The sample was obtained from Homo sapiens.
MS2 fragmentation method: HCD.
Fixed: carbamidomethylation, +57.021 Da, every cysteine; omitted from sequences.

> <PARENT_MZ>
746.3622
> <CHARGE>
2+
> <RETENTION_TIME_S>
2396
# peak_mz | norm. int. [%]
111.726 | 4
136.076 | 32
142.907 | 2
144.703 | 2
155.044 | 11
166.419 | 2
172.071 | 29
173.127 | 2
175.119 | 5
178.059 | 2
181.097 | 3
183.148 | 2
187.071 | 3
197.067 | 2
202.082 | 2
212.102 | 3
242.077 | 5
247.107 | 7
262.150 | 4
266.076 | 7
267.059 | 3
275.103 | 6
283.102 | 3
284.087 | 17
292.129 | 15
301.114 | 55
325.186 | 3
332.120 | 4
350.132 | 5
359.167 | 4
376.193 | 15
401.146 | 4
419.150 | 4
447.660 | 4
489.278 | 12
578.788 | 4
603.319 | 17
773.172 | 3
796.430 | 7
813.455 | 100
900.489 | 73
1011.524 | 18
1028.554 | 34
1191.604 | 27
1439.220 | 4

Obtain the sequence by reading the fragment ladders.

Precursor at m/z 746.3622 and 2+, hence neutral mass 1490.710 Da.

y ladder from the C-terminus, baseline water + proton = 19.018:
y1 175.119: +156.101 = R
y2 262.150: +87.031 = S
y3 376.193: +114.043 = N
y4 489.278: +113.085 = L/I
y5 603.319: +114.041 = N
y7 813.455: +210.136 = maybe L/I + P; order not shown
y8 900.489: +87.034 = S
y9 1028.554: +128.065 = Q
y10 1191.604: +163.050 = Y
End of the y ladder to MH+: 300.11 = maybe H + Y, or N + W; order not shown

b series, read from the N-terminus, starting from a proton (1.007):
b2 172.071: +171.064 = maybe G + N; order not shown
b3 301.114: +129.043 = E

Reading, N- to C-terminus: <171.064>EYQS<210.136>NLNSR (unresolved stretches are given as masses). Leu and Ile weigh the same, so both are written L.

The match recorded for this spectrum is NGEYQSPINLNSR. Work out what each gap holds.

171.064: NG, 171.064 by calculation
210.136: PI, 210.137 by calculation
Calculated mass 1490.711 Da; observed 1490.710 Da.

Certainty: 0.99
Identified fragments: 813.455 (y7), 900.489 (y8), 301.114 (b3), 1028.554 (y9), 136.076 (imm. Y), 172.071 (b2), 1191.604 (y10), 1011.524 (y9-NH3), 603.319 (y5), 284.087 (b3-NH3), 376.193 (y3), 292.129 (int. YQ), 489.278 (y4), 155.044 (b2-NH3), 796.430 (y7-NH3), 350.132 (int. GEY), 175.119 (y1), 262.150 (y2), 359.167 (y3-NH3), 187.071 (int. GE), 325.186 (int. PIN), 283.102 (b3-H2O), 202.082 (int. NS)